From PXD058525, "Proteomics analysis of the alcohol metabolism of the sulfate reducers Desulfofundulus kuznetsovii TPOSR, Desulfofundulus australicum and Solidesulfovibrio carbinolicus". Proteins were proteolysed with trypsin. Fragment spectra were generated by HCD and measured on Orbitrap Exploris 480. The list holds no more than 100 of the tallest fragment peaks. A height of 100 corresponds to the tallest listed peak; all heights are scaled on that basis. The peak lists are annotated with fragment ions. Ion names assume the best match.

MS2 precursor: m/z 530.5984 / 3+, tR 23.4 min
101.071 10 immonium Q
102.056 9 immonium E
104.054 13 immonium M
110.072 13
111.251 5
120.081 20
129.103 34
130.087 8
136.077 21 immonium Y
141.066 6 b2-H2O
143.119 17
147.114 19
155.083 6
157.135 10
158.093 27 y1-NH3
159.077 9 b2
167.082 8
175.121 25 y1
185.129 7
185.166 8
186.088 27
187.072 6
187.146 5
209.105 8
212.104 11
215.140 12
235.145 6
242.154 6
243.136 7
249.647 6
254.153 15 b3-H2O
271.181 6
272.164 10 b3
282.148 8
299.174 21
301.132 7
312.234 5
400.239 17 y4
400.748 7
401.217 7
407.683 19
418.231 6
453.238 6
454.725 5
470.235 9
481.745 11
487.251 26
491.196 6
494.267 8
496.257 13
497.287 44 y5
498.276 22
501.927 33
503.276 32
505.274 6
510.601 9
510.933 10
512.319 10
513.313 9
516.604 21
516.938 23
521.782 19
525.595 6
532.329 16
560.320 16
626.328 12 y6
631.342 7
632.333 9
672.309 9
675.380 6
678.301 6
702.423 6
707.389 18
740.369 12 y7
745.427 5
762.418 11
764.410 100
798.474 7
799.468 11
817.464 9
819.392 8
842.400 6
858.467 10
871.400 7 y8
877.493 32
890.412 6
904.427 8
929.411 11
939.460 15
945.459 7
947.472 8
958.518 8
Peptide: ASLVYGQMNEPPGAR
Posterior probability: 99%
Elemental formula: C68H108N20O22S | Calculated monoisotopic mass: 1588.7668 Da | Precursor mass error: +4.1 ppm | Intensity explained: 20% | Bond coverage: 8 of 14 | Measured neutral mass: 1588.773 Da | Stretches of unproven order: A1-S2, V4-Q7, P12-A14